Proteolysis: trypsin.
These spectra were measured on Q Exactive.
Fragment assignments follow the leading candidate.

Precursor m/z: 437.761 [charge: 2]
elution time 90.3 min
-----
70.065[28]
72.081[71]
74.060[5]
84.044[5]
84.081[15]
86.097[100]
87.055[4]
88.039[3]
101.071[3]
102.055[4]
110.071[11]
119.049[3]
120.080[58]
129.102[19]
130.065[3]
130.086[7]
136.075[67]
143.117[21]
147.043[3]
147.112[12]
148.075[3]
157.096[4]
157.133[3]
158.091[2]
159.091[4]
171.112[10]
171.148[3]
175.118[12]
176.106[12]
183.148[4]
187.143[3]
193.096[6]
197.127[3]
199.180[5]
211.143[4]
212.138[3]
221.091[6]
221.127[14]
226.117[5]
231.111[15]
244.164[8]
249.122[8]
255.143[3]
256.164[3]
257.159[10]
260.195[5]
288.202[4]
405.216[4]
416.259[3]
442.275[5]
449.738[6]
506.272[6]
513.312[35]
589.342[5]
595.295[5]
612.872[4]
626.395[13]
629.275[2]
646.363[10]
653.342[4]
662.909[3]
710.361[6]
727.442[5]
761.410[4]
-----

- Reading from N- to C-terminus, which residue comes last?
  Arginine, i.e. R.

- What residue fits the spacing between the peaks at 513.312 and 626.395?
  The observed gap, 113.083, agrees with the residue mass of leucine or isoleucine (L/I), 113.084.

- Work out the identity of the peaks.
  70.065 -> P immonium, 74.060 -> T immonium, 84.044 -> Q-NH3 immonium, 86.097 -> L/I immonium, 101.071 -> Q immonium, 120.080 -> F immonium, 158.091 -> y1-NH3, 175.118 -> y1, 183.148 -> int. LP-CO, 211.143 -> int. LP, 221.127 -> a2, 226.117 -> int. PQ, 231.111 -> b2-H2O, 249.122 -> b2, 257.159 -> y4++, 288.202 -> y2, 416.259 -> y3, 513.312 -> y4, 626.395 -> y5, 727.442 -> y6

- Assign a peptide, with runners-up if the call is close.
  FTLPQLR
How sure: 99%

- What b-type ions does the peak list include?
  b2.